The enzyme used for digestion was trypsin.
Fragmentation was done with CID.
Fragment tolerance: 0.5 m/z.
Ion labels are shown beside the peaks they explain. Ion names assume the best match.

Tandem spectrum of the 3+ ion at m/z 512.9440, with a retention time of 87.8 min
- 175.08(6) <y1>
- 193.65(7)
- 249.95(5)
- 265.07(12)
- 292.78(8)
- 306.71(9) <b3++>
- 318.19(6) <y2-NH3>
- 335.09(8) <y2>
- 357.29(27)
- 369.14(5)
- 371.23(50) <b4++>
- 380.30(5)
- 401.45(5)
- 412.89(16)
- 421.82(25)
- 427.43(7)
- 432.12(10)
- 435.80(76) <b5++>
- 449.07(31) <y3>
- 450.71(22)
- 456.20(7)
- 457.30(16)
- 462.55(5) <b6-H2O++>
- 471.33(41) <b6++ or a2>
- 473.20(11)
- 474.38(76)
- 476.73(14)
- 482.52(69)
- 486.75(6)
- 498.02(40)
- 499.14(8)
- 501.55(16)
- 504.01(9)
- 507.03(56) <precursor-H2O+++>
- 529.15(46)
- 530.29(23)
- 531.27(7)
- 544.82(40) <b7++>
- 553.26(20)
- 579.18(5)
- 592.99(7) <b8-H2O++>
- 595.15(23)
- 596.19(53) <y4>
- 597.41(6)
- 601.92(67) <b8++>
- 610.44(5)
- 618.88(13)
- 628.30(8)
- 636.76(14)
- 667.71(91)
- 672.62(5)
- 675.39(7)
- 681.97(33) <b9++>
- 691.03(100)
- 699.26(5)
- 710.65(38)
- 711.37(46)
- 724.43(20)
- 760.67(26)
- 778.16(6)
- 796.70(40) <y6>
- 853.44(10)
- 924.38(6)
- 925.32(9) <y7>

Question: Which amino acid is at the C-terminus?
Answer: Arginine (R).

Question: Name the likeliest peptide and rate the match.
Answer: [TMT6plex]-RLLEEAFNC[Carbamidomethyl]R
Confidence: very high, 99%
Close rivals: none in contention

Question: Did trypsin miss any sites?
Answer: Total missed: 1 (after R1).

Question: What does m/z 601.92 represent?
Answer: m/z 601.92 is labelled b8++, which refers to the first 8 residues (RLLEEAFN), charge 2+.